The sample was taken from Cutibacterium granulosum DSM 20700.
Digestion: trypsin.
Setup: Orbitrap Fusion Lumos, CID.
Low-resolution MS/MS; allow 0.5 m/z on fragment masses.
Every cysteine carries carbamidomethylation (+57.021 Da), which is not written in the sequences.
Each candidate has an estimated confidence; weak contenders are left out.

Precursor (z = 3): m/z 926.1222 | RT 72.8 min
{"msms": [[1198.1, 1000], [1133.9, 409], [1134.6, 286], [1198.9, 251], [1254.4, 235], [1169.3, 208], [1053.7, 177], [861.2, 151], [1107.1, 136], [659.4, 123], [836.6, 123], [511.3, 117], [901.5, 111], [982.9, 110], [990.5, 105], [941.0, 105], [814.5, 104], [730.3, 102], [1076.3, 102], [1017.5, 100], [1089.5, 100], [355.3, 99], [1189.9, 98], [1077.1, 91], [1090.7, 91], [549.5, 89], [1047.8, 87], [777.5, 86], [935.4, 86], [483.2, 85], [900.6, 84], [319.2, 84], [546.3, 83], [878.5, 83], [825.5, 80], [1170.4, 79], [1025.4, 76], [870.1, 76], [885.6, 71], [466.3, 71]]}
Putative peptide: LGVIGAN[Deamidated]GMIEADIYGNVNSTHVMGSR [70%]; alternatively LGVIGANGMIEADIYGN[Deamidated]VNSTHVMGSR [10%]; alternatively LGVIGANGMIEADIYGNVN[Deamidated]STHVMGSR [5%]; alternatively other [15%]
The site of the modification is ambiguous.
Observed mass: 2775.345 Da
Assignments (best match): y3 at 319.2; a4 at 355.3; a6 at 483.2; b6 at 511.3; y5 at 549.5; b9 at 814.5; y15(2+) at 825.5; b17-H2O(2+) or y24(3+) at 836.6; y16(2+) at 861.2; y19(2+) at 1047.8; y20(2+) at 1076.3; y21(2+) at 1133.9; y22(2+) at 1169.3; y24(2+) at 1254.4